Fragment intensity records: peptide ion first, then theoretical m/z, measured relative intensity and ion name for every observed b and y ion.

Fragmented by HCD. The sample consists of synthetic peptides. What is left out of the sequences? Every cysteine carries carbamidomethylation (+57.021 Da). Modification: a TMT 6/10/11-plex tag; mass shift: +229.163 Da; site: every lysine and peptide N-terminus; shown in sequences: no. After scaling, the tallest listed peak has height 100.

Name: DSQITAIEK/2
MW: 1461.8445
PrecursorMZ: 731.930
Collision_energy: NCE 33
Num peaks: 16
345.20 58 b1
376.28 70 y1
432.23 28 b2
505.32 61 y2
560.29 85 b3
618.40 37 y3
673.37 67 b4
689.44 47 y4
774.42 48 b5
790.49 100 y5
845.46 56 b6
903.57 39 y6
958.54 51 b7
1031.63 16 y7
1087.58 40 b8
1118.66 41 y8

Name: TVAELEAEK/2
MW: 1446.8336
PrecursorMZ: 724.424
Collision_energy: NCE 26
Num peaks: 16
331.22 61 b1
376.28 77 y1
430.29 74 b2
501.32 56 b3
505.32 31 y2
576.36 100 y3
630.37 99 b4
705.40 71 y4
743.45 66 b5
818.48 62 y5
872.49 96 b6
943.53 38 b7
947.52 44 y6
1018.56 78 y7
1072.57 65 b8
1117.63 59 y8

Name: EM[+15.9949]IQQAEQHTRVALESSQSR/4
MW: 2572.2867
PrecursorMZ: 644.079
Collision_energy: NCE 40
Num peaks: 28
175.12 36 y1
262.15 7 y2
359.21 49 b1
390.21 4 y3
457.58 2 y12(3+)
477.24 9 y4
506.25 100 b2
564.27 31 y5
566.29 2 b12(3+)
566.81 6 y10(2+)
617.33 21 y11(2+)
619.33 40 b3
685.86 30 y12(2+)
693.32 19 y6
747.39 27 b4
749.89 33 y13(2+)
799.40 4 b11(2+)
806.40 20 y7
814.41 37 y14(2+)
849.93 44 y15(2+)
875.45 7 b5
877.44 19 y8
913.96 27 y16(2+)
946.49 2 b6
976.51 15 y9
977.99 6 y17(2+)
1005.52 3 b15(2+)
1075.53 4 b7

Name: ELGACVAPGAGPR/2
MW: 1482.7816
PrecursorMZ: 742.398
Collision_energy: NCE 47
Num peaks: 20
175.12 18 y1
272.17 13 y2
313.17 4 y7(2+)
329.19 12 y3
359.21 100 b1
400.23 9 y4
457.25 5 y5
472.30 28 b2
529.32 43 b3
554.30 33 y6
600.36 50 b4
625.34 14 y7
724.41 8 y8
760.39 54 b5
859.45 15 b6
884.44 6 y9
930.49 10 b7
955.48 4 y10
1012.50 11 y11
1125.58 9 y12

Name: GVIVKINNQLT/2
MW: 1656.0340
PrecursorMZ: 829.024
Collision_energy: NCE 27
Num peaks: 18
287.19 2 b1
386.26 9 b2
478.34 6 b5(2+)
499.34 7 b3
534.88 8 b6(2+)
591.90 8 b7(2+)
598.41 7 b4
648.92 12 b8(2+)
702.38 2 y6
712.95 63 b9(2+)
769.50 100 b10(2+)
955.67 6 b5
1059.64 9 y7
1068.75 5 b6
1158.70 9 y8
1182.80 3 b7
1271.79 10 y9
1370.86 3 y10

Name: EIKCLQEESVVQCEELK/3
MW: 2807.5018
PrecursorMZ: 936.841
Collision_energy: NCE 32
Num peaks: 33
359.21 9 b1
376.28 44 y1
415.28 5 b3(2+)
454.24 5 y5(2+)
472.30 5 b2
489.36 28 y2
495.30 7 b4(2+)
551.84 16 b5(2+)
615.87 28 b6(2+)
618.40 23 y3
680.39 33 b7(2+)
744.91 56 b8(2+)
747.45 26 y4
788.43 100 b9(2+)
837.96 88 b10(2+)
887.49 79 b11(2+)
907.48 53 y5
951.52 35 b12(2+)
1031.54 5 b13(2+)
1035.53 40 y6
1096.06 5 b14(2+)
1102.67 2 b5
1134.60 30 y7
1169.11 2 y15(2+)
1217.12 5 b16(2+)
1225.66 2 y16(2+)
1230.73 2 b6
1233.67 5 y8
1320.70 7 y9
1449.75 5 y10
1488.81 2 b8
1575.85 2 b9
1578.79 2 y11